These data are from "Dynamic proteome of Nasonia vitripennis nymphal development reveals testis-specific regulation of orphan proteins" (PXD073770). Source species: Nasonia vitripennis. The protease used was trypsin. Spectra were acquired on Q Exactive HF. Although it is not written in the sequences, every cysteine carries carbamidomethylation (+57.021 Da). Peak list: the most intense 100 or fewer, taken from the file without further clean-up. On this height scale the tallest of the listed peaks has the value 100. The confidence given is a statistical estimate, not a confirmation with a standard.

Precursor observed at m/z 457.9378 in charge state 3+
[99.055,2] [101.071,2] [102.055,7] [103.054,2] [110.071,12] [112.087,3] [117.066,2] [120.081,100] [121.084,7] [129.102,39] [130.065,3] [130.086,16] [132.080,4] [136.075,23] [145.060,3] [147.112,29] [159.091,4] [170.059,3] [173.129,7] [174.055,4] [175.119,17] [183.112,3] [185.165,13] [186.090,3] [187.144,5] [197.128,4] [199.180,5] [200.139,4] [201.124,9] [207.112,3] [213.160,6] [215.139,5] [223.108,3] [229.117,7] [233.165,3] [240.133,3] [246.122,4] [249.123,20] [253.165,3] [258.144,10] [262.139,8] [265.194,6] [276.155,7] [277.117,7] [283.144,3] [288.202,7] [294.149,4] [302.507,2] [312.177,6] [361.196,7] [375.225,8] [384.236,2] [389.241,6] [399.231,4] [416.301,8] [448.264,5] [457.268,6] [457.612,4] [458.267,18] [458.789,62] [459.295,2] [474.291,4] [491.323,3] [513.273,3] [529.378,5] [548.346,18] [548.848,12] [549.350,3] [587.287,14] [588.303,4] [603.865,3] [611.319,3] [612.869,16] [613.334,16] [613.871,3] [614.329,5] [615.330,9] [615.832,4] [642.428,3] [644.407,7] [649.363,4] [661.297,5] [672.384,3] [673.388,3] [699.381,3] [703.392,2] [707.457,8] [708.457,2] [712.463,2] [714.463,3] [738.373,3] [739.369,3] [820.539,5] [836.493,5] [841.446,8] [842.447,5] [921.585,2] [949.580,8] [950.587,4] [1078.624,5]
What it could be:
1) FENLRPLIIEK, 99%
Chemical formula: C64H106N16O17
Monoisotopic mass: 1370.7922 Da
Protein's organism: Nasonia vitripennis
Observed mass: 1370.792 Da
Order taken from the database: L4-R5, P6-I8
Ion assignments: 120.081 = imm. F, 129.102 = y1-H2O, 147.112 = y1, 249.123 = a2, 548.346 = y9++, 130.086 = y1-NH3, 612.869 = y10++, 548.848 = y9++ isotope, 258.144 = y2-H2O, 102.055 = imm. E, 121.084 = imm. F isotope, 276.155 = y2, 277.117 = b2, 389.241 = y3, 491.323 = y8++, 112.087 = imm. R-NH3, 130.065 = y2-NH3++, 603.865 = y10-H2O++, 513.273 = internal ENLR, 549.350 = y9++ 2nd isotope, 712.463 = y6, 384.236 = internal NLR